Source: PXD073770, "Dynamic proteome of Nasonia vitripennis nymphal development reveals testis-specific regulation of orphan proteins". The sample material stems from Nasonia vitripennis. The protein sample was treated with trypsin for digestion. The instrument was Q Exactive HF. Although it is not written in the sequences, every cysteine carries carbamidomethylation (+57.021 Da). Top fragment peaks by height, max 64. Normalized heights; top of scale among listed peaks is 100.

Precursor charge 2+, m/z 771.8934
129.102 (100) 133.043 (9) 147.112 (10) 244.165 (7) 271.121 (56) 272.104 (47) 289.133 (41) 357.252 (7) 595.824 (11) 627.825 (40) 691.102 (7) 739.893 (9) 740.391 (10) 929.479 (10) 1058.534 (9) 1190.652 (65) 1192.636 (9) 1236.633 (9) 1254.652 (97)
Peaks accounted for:
| m/z | ion |
|---|---|
| 147.112 | y1 +K |
| 929.479 | y8 |
| 1058.534 | y9 +E |
| 1254.652 | y11 +PV |
| 627.825 | y11²⁺ |
| 289.133 | b2 +CK |
| 129.102 | y1-H2O |
| 1190.652 | y11-CH4SO |
| 1236.633 | y11-H2O |
| 271.121 | b2-H2O |
| 272.104 | b2-NH3 |
| 133.043 | a1 |
| 739.893 | p-CH4SO²⁺ |
| 740.391 | p-CH4SO²⁺ iso1 |
Best hit: CKPVEGM[Oxidation]LSHQLK
Confidence: very likely
Lower-ranked matches: none
PTMs: oxidation on M7
Chemical formula: C65H111N19O20S2
Theoretical neutral mass: 1541.7694 Da
Mass error: +1.8 ppm
Bond coverage: 4 of 12
Observed mass: 1541.772 Da